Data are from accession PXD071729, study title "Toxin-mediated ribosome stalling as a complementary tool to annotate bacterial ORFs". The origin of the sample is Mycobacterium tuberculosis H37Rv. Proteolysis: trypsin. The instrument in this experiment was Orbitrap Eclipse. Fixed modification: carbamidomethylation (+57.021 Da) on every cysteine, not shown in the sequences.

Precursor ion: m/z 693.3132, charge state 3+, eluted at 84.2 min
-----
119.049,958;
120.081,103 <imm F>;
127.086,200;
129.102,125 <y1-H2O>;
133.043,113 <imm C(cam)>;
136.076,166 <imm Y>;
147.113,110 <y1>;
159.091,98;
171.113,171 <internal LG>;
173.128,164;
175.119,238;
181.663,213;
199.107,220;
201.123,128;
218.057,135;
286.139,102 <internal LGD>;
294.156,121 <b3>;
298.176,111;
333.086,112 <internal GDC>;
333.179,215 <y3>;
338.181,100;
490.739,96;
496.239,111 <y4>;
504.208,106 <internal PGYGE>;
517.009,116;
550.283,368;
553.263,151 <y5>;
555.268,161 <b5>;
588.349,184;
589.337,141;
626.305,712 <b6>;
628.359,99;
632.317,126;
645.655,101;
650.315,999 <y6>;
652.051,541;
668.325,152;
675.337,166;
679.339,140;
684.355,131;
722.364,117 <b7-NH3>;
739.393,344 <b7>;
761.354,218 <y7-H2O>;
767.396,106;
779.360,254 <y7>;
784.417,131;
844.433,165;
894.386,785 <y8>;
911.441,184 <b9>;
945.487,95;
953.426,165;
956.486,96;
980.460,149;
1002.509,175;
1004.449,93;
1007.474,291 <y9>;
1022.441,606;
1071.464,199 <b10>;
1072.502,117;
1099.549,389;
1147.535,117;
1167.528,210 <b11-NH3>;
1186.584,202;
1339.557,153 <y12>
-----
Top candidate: GHVFNALGDCLDEPGYGEK (secure)
Error: -1.6 ppm
Matched intensity: 46%
Protein match: ATP synthase subunit beta (atpD, P9WPU5)
Protein's organism: Mycobacterium tuberculosis
Measured neutral mass: 2076.918 Da